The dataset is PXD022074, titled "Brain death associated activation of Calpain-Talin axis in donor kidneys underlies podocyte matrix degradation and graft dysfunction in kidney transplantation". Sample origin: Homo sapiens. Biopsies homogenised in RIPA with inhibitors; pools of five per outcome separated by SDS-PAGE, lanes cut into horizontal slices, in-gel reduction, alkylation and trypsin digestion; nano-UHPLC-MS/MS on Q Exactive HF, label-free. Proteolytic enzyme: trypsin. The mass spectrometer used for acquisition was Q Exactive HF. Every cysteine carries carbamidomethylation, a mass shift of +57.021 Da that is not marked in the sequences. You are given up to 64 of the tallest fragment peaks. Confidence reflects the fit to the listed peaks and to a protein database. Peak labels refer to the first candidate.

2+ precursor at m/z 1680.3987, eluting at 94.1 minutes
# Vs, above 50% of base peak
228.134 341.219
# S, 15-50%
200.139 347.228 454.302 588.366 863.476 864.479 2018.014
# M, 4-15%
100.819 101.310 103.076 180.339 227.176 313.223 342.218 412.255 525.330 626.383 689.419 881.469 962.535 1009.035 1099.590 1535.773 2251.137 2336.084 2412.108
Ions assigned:
- y3, 347.23
- y6, 588.37
- y7, 689.42
- y9, 863.48
- y10, 962.54
- y15, 1535.77
- y20 2+, 1009.04
- b2, 228.13
- b3, 341.22
- b4, 454.30
- b5, 525.33
- b6, 626.38
- b11, 1099.59
- b9-H2O, 881.47
- a2, 200.14
- a3, 313.22
- int(IL), 227.18
- y9 13C, 864.48
Candidates:
- NILIATGSEVTPFPGITIDEDTIVSSTGALSLK (probable, 90%)
Modified residues: none
Molecular formula: C149H247N35O52
Theoretical neutral mass: 3358.7759 Da
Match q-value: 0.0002
From protein: Dihydrolipoyl dehydrogenase, mitochondrial (DLD, P09622)
Residues: 178-210
Organism: Homo sapiens
Neutral mass: 3358.783 Da
Residues the ladder does not order: N1-I2, G7-T11, P12-F13, P14-I18, D19-I23, G28-L30, S31-K33